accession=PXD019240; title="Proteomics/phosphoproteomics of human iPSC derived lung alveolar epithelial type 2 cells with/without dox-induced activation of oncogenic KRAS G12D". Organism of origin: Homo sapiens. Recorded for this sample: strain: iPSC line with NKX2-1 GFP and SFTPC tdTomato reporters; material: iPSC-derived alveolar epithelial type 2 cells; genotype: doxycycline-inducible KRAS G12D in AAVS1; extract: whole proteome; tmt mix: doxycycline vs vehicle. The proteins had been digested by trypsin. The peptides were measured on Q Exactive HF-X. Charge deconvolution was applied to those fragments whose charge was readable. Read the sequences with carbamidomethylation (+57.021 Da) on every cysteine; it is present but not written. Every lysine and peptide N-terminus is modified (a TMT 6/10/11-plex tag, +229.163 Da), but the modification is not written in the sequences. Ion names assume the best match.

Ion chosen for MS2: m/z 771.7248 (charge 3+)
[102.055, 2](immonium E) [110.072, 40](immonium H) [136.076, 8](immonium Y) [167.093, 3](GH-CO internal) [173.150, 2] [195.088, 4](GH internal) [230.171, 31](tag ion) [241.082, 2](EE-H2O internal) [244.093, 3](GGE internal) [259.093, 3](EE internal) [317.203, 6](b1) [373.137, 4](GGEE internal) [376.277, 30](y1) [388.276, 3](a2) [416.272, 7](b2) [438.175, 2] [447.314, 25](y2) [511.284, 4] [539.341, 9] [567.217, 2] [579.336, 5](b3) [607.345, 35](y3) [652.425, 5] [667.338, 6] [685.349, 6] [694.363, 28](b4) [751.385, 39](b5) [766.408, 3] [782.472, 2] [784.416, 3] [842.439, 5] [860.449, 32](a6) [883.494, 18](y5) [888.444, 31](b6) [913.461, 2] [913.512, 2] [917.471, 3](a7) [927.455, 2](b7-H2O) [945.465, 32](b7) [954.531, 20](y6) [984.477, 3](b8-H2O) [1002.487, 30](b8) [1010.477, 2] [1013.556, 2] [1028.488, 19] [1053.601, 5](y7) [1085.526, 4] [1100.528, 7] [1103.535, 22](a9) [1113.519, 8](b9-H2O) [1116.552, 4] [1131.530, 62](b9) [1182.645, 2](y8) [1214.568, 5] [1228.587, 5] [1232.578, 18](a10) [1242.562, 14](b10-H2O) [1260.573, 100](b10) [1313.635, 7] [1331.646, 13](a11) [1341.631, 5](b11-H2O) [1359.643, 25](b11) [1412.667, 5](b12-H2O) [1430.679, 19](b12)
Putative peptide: SVYDGHGGEEVALYCAK 0.99
Mods: only the fixed ones
Elemental formula: C96[13C]8H159N23[15N]2O32S
Mass error: +0.6 ppm
Explained intensity: 87%
Bond coverage: 15 of 16
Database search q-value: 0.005
Protein's organism: Homo sapiens
Peptide ends: one end was not made by the enzyme
Stretches of unproven order: L13-Y14